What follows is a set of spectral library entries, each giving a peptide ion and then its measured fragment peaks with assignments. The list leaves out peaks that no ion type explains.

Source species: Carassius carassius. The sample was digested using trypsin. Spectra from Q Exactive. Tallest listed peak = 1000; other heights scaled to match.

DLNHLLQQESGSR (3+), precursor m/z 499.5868
[158.093, 94] (y1-NH3)
[175.119, 145] (y1)
[201.124, 324] (a2)
[319.171, 172] (y3)
[323.150, 100] (y6-H2O(2+))
[365.193, 337] (int. LNH)
[406.203, 1000] (y4)
[480.221, 161] (b4)
[517.237, 122] (y5-H2O)
[535.248, 728] (y5)
[565.311, 173] (a5)
[593.305, 695] (b5)
[646.279, 269] (y6-NH3)
[663.303, 213] (y6)
[706.389, 250] (b6)
Probability: 0.99